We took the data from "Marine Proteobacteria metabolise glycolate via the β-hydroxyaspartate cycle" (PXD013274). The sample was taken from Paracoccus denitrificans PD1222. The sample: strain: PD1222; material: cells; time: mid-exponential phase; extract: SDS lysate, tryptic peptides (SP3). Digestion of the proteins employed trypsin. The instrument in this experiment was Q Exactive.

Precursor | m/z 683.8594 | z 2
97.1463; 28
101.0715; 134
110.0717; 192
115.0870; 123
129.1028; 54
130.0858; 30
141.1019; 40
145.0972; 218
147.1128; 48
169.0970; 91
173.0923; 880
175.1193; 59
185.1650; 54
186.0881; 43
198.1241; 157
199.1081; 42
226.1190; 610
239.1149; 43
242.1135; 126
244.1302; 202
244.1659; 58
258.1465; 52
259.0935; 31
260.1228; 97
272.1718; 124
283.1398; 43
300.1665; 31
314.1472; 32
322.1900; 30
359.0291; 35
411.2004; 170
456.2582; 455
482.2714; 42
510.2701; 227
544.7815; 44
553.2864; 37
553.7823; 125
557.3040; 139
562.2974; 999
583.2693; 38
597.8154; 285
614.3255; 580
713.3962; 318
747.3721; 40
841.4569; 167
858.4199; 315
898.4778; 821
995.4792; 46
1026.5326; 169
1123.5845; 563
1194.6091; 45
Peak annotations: y1 = 175.1193 | y2 = 272.1718 | y4 = 456.2582 | y5 = 557.3040 | y6 = 614.3255 | y7 = 713.3962 | y8 = 841.4569 | y9 = 898.4778 | y10 = 1026.5326 | y11 = 1123.5845 | y11 2+ = 562.2974 | y12 2+ = 597.8154 | b2 = 173.0923 | b3 = 244.1302 | y11-H2O 2+ = 553.2864 | y11-NH3 2+ = 553.7823 | b3-H2O = 226.1190 | a2 = 145.0972 | AP-CO internal = 141.1019 | AP internal = 169.0970 | QG internal = 186.0881 | TP internal = 199.1081 | VGT internal = 258.1465 | PQG internal = 283.1398 | QGQ internal = 314.1472 | PQGQ internal = 411.2004 | immonium Q = 101.0715
Top hit: TAAPQGQVGTPSPR
Est. probability: 0.99
Mods: none; Chemical formula: C57H95N19O20; Intensity explained: 79%; Cleavages seen: 11 of 13; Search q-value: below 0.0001; Organism: Paracoccus denitrificans; Neutral mass: 1365.704 Da
Further peaks fit a co-eluting peptide: STAIHPGEAVEEK [z=2] - y1 = 147.1128 | b3 = 260.1228 | b5 = 510.2701 | y8 = 858.4199 | y9 = 995.4792